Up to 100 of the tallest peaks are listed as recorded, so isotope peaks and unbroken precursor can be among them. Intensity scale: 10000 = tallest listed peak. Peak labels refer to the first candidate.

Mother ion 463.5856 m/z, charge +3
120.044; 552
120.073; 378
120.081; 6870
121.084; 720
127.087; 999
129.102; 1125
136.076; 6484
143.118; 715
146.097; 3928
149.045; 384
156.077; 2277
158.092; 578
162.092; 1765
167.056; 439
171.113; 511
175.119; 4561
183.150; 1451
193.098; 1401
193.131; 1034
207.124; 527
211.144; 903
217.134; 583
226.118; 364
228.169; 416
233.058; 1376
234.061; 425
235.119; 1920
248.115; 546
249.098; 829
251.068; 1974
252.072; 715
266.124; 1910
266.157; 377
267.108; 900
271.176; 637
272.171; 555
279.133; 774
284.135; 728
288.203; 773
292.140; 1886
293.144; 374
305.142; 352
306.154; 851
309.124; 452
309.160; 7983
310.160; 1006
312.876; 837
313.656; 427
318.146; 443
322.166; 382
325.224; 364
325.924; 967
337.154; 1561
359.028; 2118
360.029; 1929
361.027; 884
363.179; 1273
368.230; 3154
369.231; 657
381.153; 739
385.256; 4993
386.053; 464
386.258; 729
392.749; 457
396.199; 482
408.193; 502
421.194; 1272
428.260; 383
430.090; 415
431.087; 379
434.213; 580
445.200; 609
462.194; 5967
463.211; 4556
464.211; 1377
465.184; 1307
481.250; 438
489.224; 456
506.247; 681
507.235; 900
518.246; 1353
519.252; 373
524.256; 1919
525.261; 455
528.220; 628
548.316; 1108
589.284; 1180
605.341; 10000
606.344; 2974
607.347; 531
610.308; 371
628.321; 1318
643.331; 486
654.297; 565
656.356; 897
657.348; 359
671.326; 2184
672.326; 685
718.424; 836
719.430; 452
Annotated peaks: 175.119 is y1+ +R, 288.203 is y2+ +I, 385.256 is y3+ +P, 193.131 is y3++, 548.316 is y4+ +Y, 605.341 is y5+ +G, 718.424 is y6+ +I, 396.199 is b3+ +K[Carbamyl]HS, 524.256 is b4+ +Q, 671.326 is b5+ +F, 158.092 is y1-NH3+, 271.176 is y2-NH3+, 368.230 is y3-NH3+, 292.140 is b2-NH3+, 506.247 is b4-H2O+, 507.235 is b4-NH3+, 654.297 is b5-NH3+, 643.331 is a5+, 143.118 is int IG-CO, 171.113 is int IG, 183.150 is int PI-CO, 211.144 is int PI, 318.146 is int GYP, 120.081 is imm. F, 136.076 is imm. Y, 121.084 is imm. F isotope, 293.144 is b2-NH3+ isotope, 369.231 is y3-NH3+ isotope, 386.258 is y3+ isotope, 525.261 is b4+ isotope, 606.344 is y5+ isotope, 607.347 is y5+ 2nd isotope, 672.326 is b5+ isotope, 719.430 is y6+ isotope
Putative peptide: K[Carbamyl]HSQFIGYPIR
Est. probability: 90%
PTMs: carbamylation on K1
Calculated mass: 1387.7361 Da
Explained intensity: 45%
Backbone bonds with an ion: 8 of 10
Observed mass: 1387.735 Da
Stretches of unproven order: K1-S3

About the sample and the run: The peptides come from proteins digested with trypsin.